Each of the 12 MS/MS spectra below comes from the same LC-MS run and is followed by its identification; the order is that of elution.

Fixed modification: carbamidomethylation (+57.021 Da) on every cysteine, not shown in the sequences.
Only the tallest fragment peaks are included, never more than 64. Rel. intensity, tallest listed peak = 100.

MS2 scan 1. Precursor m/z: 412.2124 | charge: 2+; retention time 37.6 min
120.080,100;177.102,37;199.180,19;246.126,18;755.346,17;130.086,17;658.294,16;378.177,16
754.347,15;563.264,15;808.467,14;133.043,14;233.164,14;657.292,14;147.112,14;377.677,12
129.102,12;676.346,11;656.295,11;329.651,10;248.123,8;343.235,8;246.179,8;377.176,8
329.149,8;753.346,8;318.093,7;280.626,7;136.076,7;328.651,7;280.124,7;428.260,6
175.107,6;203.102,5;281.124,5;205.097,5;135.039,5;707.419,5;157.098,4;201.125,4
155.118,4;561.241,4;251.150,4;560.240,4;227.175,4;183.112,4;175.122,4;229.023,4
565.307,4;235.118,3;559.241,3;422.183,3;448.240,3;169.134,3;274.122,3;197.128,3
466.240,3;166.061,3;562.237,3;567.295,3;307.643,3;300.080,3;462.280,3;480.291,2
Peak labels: 147.11 y1 +K | 246.18 y2 +V | 448.24 y4 +SD | 563.26 y5 +D | 676.35 y6 +L | 129.10 y1-H2O | 130.09 y1-NH3 | 560.24 b5-H2O | 233.16 a2 | 300.08 DSD-H2O internal | 318.09 DSD internal | 120.08 imm F
Candidates, best first:
1) FLDSDVK, 98%
Likely also present: GFCLPPHCSR [z=3] - 205.10 b2 | 422.18 y3 | 559.24 y4 | 656.30 y5 | 753.35 y6

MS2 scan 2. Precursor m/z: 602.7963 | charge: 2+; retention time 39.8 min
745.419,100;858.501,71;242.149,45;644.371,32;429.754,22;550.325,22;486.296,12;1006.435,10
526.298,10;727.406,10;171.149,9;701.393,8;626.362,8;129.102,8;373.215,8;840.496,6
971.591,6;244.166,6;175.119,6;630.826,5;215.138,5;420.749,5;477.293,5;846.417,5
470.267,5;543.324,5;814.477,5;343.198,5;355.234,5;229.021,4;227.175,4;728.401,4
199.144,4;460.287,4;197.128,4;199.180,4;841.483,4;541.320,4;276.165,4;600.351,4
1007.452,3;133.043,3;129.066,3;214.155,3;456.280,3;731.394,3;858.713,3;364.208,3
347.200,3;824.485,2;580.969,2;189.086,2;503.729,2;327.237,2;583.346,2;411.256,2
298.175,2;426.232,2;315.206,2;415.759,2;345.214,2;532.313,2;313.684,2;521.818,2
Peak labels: 244.17 y2 +PK | 345.21 y3 +T | 731.39 y7 | 846.42 y8 +D | 503.73 y9++ +C | 199.14 b2 +VV | 129.10 y1-H2O | 171.15 a2 | 133.04 imm C(cam)
Candidates, best first:
1) VVCDGTDLTPK, 90%

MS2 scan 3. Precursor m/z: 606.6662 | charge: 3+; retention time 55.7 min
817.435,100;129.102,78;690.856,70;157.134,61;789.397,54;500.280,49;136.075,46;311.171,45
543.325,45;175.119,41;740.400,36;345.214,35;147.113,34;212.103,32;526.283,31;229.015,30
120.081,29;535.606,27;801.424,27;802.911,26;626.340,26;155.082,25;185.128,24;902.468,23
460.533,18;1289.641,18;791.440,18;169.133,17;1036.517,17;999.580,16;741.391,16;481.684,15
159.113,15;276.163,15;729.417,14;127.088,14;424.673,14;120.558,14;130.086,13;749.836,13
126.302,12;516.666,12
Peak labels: 147.11 y1 +K | 345.21 y3 +PT | 729.42 y6 +LRD | 526.28 y9++ +QGH | 626.34 y11++ +SL | 690.86 y12++ +E | 740.40 y13++ +V | 817.44 y15++ +GP | 185.13 b2 +AL | 129.10 y1-H2O | 130.09 y1-NH3 | 157.13 a2
Candidates, best first:
1) ALGPVESLQGHLRDPTK, 99%

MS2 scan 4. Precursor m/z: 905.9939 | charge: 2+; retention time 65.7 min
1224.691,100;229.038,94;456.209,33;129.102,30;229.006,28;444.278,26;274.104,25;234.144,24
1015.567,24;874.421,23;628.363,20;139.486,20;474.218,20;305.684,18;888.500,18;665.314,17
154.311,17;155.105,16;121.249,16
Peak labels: 234.14 y2 +SK | 444.28 y4 +PI | 628.36 y6 +PS | 1224.69 y11 | 274.10 b3 +SGE | 474.22 b5 +IS | 129.10 y1-H2O | 456.21 b5-H2O
Candidates, best first:
1) SGEISLPIKEEPSPISK, 90%

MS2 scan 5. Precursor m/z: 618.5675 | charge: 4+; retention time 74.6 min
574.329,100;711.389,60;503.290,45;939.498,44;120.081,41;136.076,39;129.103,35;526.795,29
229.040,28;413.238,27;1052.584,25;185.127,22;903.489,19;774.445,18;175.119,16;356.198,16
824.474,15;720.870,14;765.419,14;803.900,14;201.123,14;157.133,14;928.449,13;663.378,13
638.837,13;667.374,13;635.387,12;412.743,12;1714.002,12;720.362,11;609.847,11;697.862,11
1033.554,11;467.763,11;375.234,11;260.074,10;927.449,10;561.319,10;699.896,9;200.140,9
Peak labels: 175.12 y1 +R | 375.23 y3 +LS | 503.29 y4 +Q | 574.33 y5 +A | 774.45 y7 +SI | 903.49 y8 +E | 467.76 b8++ | 638.84 b11++ +VEN | 720.36 b12++ +Y | 136.08 imm Y | 720.87 b12++ isotope
Candidates, best first:
1) KHLQLEQGVENYEESIAQLSR, 90%

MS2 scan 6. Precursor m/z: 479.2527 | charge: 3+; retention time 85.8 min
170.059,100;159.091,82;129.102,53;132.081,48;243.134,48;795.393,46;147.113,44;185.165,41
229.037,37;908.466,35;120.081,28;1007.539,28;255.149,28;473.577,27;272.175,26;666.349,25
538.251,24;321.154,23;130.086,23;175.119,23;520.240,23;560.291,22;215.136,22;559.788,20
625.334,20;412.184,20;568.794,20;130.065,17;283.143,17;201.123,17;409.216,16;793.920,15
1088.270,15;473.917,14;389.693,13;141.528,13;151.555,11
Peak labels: 147.11 y1 +K | 409.22 y3 +FD | 538.25 y4 +E | 666.35 y5 +K | 795.39 y6 +E | 908.47 y7 +L | 1007.54 y8 +V | 568.79 y9++ +E | 625.33 y10++ +L | 129.10 y1-H2O | 130.09 y1-NH3 | 520.24 y4-H2O | 559.79 y9-H2O++ | 560.29 y9-NH3++ | 272.18 a2 | 473.58 prec-NH3+++ | 243.13 LE internal | 120.08 imm F | 159.09 imm W
Candidates, best first:
1) WLEVLEKEFDK, 99%

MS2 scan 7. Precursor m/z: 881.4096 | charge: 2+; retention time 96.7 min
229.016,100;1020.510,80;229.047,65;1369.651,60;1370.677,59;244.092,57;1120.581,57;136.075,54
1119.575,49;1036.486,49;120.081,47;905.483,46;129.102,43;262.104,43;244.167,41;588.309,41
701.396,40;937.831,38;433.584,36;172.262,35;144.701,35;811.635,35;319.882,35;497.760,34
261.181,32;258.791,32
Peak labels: 244.17 y2 +PK | 588.31 y5 +GTW | 701.40 y6 +I | 905.48 y8 +GF | 1020.51 y9 +D | 1119.58 y10 +V | 262.10 b3 +SSS | 129.10 y1-H2O | 244.09 b3-H2O | 120.08 imm F | 136.08 imm Y | 1120.58 y10 isotope
Candidates, best first:
1) SSSMSYVDGFIGTWPK, 90%

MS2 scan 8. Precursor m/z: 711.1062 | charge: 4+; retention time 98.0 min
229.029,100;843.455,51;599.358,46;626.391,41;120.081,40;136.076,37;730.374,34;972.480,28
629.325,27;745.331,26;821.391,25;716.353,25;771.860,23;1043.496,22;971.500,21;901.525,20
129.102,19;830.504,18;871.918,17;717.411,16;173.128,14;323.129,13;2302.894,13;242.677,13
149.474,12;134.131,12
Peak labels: 745.33 y7 | 1043.50 y10 +AQV | 771.86 y14++ | 821.39 y15++ +V | 871.92 y16++ +T | 629.33 b5 | 730.37 b6 +T | 843.46 b7 +L | 971.50 b8 +Q | 129.10 y1-H2O
Candidates, best first:
1) TRELETLQQTVEELQAQVHSMDGAK, 90%

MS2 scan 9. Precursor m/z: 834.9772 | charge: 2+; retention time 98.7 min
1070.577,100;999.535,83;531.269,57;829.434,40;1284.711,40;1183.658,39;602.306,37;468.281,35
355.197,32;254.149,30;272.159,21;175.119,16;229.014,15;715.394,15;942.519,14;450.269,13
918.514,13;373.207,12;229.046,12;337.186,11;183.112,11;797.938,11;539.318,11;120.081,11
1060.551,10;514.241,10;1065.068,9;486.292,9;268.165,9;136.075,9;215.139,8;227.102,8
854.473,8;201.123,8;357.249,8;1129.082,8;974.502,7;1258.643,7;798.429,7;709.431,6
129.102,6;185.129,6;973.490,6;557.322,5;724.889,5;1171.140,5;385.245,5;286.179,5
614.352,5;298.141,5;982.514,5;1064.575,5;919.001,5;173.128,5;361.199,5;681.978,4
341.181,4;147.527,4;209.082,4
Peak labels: 175.12 y1 +R | 531.27 y4 +PCV | 602.31 y5 +A | 715.39 y6 +I | 829.43 y7 +N | 942.52 y8 +L | 999.54 y9 +G | 1070.58 y10 +A | 1183.66 y11 +I | 1284.71 y12 +T | 201.12 b2 +IS | 272.16 b3 +A | 385.25 b4 +L | 486.29 b5 +T | 514.24 y4-NH3 | 982.51 y9-NH3 | 183.11 b2-H2O | 254.15 b3-H2O | 468.28 b5-H2O | 709.43 b8-H2O | 173.13 a2 | 357.25 a4 | 185.13 AL internal | 215.14 LT internal | 373.21 SALT internal
Candidates, best first:
1) ISALTIAGLNIAPCVR, 99%

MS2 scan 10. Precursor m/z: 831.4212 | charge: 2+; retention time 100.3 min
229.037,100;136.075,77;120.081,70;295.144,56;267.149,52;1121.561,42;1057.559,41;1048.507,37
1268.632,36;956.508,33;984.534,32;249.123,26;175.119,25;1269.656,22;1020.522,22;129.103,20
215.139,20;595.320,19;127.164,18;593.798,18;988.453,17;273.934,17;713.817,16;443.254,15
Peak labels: 175.12 y1 +R | 1020.52 y9 | 1121.56 y10 +T | 1268.63 y11 +F | 295.14 b2 +FF | 1057.56 y10-CH4SO | 267.15 a2 | 120.08 imm F
Candidates, best first:
1) FFVFTGM[Oxidation]TLDQALR, 90%

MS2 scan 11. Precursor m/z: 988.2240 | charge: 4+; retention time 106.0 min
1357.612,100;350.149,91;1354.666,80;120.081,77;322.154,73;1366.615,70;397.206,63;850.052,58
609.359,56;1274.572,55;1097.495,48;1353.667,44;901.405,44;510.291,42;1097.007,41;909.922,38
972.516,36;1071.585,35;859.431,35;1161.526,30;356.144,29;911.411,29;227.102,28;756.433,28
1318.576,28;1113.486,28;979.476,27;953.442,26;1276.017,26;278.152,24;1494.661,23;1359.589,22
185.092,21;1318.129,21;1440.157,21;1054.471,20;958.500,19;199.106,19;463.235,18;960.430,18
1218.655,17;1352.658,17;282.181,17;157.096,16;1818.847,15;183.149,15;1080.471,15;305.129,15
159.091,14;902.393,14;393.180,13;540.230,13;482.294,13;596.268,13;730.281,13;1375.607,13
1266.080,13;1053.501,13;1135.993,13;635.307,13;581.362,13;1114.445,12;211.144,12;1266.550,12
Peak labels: 278.15 y2 +MK | 393.18 y3 +D | 635.31 y5 +LE | 901.41 y7 +HE | 1113.49 y9 +PD | 1357.61 y11 +PF | 1494.66 y12 +H | 1818.85 y15 +PQV | 909.92 y15++ | 953.44 y16++ +S | 1097.01 y19++ +SEA | 1161.53 y20++ +E | 1274.57 y22++ +PE | 850.05 y22+++ | 1366.62 y24++ +PS | 911.41 y24+++ | 1440.16 y25++ +F | 960.43 y25+++ | 350.15 b2 +WY | 463.24 b3 +I | 859.43 b7 | 972.52 b8 +L | 1071.59 b9 +V | 1218.66 b10 +F | 322.15 a2 | 157.10 PS-CO internal | 183.15 IP-CO internal | 185.09 PS internal | 199.11 PE-CO internal | 211.14 IP internal | 227.10 PE internal | 282.18 PLA internal | 356.14 PEE internal | 397.21 PLAD internal | 510.29 PLADL internal | 540.23 PSPEE internal | 609.36 PLADLV internal | 120.08 imm F | 159.09 imm W
Candidates, best first:
1) WYIPLADLVFPSPEESEASPQVHPFPDHELEDMK, 99%

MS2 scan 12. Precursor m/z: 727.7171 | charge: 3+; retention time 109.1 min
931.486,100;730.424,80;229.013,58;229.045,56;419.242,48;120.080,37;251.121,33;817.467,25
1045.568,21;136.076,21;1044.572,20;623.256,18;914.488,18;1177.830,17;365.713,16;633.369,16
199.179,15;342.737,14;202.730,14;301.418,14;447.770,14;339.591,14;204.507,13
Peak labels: 419.24 y3 +PFR | 633.37 y5 +TI | 730.42 y6 +P | 365.71 y6++ | 817.47 y7 +S | 931.49 y8 +N | 1044.57 y9 +L | 914.49 y8-NH3 | 251.12 a2 | 120.08 imm F | 1045.57 y9 isotope
Candidates, best first:
1) MFENEFLLLLNSPTIPFR, 90%

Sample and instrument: Organism of origin: Homo sapiens. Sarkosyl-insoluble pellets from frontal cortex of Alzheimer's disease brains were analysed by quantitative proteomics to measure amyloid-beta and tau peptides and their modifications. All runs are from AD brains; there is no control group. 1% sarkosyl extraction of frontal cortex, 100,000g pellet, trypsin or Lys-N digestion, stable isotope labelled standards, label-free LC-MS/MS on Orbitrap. Recorded for this sample: material: frontal cortex; clinical group: Alzheimer's disease. The proteins underwent trypsin digestion. Instrument used: Orbitrap Eclipse. Fragmentation used: HCD.